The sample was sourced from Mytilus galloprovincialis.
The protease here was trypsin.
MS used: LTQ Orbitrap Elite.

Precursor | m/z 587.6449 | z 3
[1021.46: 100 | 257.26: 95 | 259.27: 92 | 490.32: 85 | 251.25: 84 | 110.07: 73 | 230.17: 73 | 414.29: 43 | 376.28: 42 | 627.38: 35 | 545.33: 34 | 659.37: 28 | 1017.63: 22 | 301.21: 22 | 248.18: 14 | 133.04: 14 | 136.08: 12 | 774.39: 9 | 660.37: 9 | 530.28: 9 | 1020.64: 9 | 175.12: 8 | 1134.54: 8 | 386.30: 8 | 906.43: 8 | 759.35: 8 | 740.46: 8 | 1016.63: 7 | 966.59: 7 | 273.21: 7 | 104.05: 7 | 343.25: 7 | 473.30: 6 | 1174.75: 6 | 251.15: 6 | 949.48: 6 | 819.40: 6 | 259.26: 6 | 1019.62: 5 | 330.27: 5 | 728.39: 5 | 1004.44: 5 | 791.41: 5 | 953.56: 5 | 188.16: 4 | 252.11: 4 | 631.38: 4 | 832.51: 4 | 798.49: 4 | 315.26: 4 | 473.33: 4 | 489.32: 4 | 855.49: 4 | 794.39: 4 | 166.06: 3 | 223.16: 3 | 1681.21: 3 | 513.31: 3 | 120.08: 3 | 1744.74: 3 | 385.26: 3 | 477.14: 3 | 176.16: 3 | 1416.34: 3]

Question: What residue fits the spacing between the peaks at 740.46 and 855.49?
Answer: Gap: 115.03 | Match: aspartate (D) | Residue mass: 115.03

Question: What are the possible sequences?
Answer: (+229.16)-ALMNC(+57.02)SDLHNK(+229.16)
Assignment confidence: confident

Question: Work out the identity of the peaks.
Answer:
ion	m/z
y1	376.28
y2	490.32
y3	627.38
y4	740.46
y5	855.49
b1	301.21
b2	414.29
b3	545.33
b4	659.37
b5	819.40
b6	906.43
b7	1021.46
b8	1134.54
y2-17	473.30
b7-17	1004.44
a1	273.21
a2	386.30
a4	631.38
a5	791.41
LH-28 internal	223.16
LH internal	251.15
HN internal	252.11
NC(+57.02)SD internal	477.14
Imm-M	104.05
Imm-H	110.07
Imm-C(cam)	133.04
intact tag	230.17

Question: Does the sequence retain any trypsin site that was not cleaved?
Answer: None.